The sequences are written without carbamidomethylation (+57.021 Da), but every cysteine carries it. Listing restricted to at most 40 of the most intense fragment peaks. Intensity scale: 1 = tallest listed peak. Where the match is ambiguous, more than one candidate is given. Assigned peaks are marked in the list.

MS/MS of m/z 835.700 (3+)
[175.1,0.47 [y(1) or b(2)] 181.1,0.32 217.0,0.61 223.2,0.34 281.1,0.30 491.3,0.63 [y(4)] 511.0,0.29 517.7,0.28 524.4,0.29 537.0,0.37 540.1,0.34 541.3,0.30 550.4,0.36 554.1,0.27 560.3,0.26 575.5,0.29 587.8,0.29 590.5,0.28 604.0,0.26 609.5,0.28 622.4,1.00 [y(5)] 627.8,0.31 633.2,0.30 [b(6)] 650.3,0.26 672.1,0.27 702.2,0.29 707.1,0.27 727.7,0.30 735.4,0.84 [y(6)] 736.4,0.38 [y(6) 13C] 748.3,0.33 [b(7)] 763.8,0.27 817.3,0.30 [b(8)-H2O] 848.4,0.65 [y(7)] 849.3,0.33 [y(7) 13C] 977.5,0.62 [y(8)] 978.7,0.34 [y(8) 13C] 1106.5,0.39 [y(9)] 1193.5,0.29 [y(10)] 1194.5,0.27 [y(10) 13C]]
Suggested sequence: SSQDKSDSVS(ph)PNSEELLMQTSR [75%] / SSQDKSDS(ph)VSPNSEELLMQTSR [20%]
Protein: Protein LNK3 (LNK3, Q9LHH5) | Location: 200-221 | Taxon: Arabidopsis thaliana | Observed mass: 2504.078 Da

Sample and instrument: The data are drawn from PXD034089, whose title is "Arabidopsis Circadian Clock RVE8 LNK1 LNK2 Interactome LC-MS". The sample material stems from Arabidopsis thaliana. Experimental condition: material: seedlings; medium: half-strength Murashige and Skoog agar with 1% sucrose; setting: 12 h light:12 h dark, 22 °C; treatment: RVE8-HFC bait; genotype: RVE8p::RVE8-HFC in rve8-1 mutant; time: ZT9. Measured on Orbitrap Fusion Lumos. The fragment scans are low resolution (about ±0.5 m/z).